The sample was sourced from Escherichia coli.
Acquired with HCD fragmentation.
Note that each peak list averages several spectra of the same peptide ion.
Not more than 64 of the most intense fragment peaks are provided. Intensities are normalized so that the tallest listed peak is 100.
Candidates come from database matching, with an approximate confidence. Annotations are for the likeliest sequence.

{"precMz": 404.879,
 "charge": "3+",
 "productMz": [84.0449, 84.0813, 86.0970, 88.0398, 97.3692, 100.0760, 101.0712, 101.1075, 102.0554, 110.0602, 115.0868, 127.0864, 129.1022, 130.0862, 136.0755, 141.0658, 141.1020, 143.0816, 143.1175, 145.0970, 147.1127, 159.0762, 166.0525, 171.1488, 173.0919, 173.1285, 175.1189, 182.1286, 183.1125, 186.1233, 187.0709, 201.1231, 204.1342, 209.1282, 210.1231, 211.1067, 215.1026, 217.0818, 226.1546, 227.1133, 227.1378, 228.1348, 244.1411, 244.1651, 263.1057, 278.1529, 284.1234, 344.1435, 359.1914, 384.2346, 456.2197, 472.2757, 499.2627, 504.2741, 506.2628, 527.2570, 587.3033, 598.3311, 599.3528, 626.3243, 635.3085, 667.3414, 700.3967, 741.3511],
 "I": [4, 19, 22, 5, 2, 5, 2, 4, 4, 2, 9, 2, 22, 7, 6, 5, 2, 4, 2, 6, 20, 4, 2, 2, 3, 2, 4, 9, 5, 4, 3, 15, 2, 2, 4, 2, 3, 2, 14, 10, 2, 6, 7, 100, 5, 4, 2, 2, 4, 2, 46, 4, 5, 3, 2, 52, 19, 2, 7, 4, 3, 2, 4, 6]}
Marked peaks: 147.1127 is y1 +K | 244.1651 is y2 +P | 359.1914 is y3 +D | 472.2757 is y4 +L | 587.3033 is y5 +D | 244.1411 is b2 +SR | 456.2197 is b4 +PD | 527.2570 is b5 +A | 626.3243 is b6 +V | 741.3511 is b7 +D | 129.1022 is y1-H2O | 130.0862 is y1-NH3 | 226.1546 is y2-H2O | 227.1378 is y2-NH3 | 227.1133 is b2-NH3 | 499.2627 is a5 | 598.3311 is a6 | 159.0762 is int(DA-CO) | 187.0709 is int(DA) | 215.1026 is int(VD) | 284.1234 is int(PDA) | 344.1435 is int(DLD) | 84.0813 is Imm-K-NH3 | 86.0970 is Imm-L/I | 88.0398 is Imm-D | 101.1075 is Imm-K
Best candidate: SRPDAVDLDPK
Probability: 0.99
Modifications: none | Chemical formula: C51H85N15O19 | Theoretical neutral mass: 1211.6146 Da | Residues whose order the peaks leave open: S1-R2, P3-D4